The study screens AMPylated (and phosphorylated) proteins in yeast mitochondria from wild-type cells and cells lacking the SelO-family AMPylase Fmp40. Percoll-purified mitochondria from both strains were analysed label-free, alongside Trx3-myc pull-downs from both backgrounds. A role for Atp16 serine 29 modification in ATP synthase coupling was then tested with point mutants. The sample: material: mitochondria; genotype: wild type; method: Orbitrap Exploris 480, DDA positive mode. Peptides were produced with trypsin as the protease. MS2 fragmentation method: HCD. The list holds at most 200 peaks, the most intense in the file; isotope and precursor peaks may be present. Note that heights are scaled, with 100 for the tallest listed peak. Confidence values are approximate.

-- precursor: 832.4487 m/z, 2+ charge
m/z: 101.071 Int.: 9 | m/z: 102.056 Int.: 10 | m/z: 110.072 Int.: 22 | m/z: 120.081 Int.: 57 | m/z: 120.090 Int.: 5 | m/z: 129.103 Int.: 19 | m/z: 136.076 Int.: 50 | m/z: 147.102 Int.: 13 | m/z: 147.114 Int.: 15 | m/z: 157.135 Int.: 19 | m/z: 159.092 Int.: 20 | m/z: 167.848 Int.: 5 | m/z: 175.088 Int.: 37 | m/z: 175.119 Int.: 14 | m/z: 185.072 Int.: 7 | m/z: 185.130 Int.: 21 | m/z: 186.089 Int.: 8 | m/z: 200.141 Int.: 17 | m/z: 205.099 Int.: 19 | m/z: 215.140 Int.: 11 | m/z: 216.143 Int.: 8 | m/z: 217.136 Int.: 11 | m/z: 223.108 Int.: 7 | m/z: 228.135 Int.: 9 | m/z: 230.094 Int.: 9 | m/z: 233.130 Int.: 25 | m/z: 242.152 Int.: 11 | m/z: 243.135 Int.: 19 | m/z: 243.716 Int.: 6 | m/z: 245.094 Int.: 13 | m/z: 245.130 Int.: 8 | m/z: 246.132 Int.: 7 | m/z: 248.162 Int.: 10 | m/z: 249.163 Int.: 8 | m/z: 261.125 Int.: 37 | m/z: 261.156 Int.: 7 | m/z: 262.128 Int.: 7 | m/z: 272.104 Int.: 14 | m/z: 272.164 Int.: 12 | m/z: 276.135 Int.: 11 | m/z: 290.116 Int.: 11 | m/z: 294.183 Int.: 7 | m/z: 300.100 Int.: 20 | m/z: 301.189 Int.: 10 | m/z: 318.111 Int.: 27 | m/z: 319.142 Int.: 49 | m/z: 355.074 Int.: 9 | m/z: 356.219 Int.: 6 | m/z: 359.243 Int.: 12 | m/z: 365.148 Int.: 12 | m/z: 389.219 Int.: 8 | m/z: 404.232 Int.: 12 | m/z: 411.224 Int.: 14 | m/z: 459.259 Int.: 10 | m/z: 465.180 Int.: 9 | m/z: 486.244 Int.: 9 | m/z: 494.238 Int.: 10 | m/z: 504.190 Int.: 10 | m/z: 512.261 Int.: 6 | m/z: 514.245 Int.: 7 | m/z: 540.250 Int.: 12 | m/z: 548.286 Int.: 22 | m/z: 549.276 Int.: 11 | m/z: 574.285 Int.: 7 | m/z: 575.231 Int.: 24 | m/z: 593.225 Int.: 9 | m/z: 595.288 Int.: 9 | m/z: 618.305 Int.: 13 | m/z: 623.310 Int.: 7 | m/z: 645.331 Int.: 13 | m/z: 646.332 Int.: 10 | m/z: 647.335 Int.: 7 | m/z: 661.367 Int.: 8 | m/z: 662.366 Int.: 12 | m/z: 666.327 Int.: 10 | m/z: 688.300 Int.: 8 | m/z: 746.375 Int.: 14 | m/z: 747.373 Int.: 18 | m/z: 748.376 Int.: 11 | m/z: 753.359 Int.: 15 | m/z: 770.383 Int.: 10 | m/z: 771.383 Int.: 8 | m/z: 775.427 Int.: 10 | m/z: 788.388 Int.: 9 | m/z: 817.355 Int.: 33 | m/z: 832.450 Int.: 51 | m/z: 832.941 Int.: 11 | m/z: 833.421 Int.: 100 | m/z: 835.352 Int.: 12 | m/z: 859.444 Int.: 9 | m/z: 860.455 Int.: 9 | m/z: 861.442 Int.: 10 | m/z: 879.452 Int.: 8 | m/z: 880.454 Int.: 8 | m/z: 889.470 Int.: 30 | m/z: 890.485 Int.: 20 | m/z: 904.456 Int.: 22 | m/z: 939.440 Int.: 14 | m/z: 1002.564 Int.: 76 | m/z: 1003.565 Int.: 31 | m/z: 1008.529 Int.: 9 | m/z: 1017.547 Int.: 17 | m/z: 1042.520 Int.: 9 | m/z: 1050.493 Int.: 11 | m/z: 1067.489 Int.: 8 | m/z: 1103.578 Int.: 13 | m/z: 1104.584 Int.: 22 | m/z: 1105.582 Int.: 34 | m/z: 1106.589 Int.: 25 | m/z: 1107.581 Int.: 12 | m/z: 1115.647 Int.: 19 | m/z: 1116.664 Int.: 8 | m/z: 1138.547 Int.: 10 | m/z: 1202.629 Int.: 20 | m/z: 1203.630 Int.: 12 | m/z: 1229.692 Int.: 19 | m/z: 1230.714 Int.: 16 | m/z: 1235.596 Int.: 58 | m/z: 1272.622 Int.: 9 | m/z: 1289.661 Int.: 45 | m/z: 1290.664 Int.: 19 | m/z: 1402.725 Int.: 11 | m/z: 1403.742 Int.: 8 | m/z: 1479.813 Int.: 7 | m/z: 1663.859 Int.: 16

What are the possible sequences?
1. ALSYNIINSTIDALR [0.90]

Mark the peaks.
- y1 +R, 175.119
- y3 +AL, 359.243
- y9, 1002.564
- y10 +I, 1115.647
- y11 +N, 1229.692
- y13 +SY, 1479.813
- b2 +AL, 185.130
- b3 +S, 272.164
- b5 +YN, 549.276
- b6 +I, 662.366
- b7 +I, 775.427
- b8 +N, 889.470
- b6-NH3, 645.331
- a2, 157.135
- Y immonium, 136.076
- b6-NH3 M+1, 646.332
- b6-NH3 M+2, 647.335
- y9 M+1, 1003.565